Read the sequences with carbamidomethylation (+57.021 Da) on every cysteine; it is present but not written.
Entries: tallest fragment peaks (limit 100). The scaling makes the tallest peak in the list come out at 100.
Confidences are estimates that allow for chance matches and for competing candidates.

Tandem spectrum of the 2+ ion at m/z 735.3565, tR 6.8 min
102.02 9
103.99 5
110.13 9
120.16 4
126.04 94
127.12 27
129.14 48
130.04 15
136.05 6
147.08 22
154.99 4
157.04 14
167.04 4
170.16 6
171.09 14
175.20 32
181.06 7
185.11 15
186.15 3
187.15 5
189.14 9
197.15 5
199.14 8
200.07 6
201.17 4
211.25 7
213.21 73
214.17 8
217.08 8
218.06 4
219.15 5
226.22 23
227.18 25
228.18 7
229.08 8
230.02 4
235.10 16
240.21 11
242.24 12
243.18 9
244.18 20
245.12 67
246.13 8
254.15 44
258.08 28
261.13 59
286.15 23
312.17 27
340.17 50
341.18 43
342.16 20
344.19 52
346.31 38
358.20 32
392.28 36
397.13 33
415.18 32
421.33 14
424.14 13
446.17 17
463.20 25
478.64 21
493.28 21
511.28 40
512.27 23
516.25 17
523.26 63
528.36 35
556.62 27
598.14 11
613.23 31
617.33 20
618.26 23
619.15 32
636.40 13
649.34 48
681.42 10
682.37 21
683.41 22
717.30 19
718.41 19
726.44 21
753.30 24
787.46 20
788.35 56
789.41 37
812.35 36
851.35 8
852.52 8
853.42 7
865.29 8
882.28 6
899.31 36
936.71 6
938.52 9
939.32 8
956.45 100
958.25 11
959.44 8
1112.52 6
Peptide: EDIGVGSYSVCKR - secure
Modifications: only the fixed ones
Chemical formula: C61H100N18O22S
Calculated monoisotopic mass: 1468.6980 Da
Cleavages seen: 9 of 12
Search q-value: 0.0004
Precursor neutral mass: 1468.698 Da
Matched peaks: a1 at 102.02; Imm-Y at 136.05; y1-H2O at 157.04; y1 at 175.20; a2 at 217.08; b2 at 245.12; y2-NH3 at 286.15; b3-H2O at 340.17; b3 at 358.20; b4-H2O at 397.13; b4 at 415.18; y3-NH3 at 446.17; y3 at 463.20; y9^2 at 528.36; y11^2 at 613.23; y5 at 649.34; p-H2O^2 at 726.44; y6 at 812.35; y7 at 899.31; y8 at 956.45; y10 at 1112.52

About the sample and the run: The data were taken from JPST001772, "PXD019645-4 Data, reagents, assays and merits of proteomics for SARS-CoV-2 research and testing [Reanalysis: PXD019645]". For digestion, trypsin was used. Mass spectrometer used: Orbitrap Fusion Lumos. Fragment masses are of low resolution, good to about 0.5 m/z.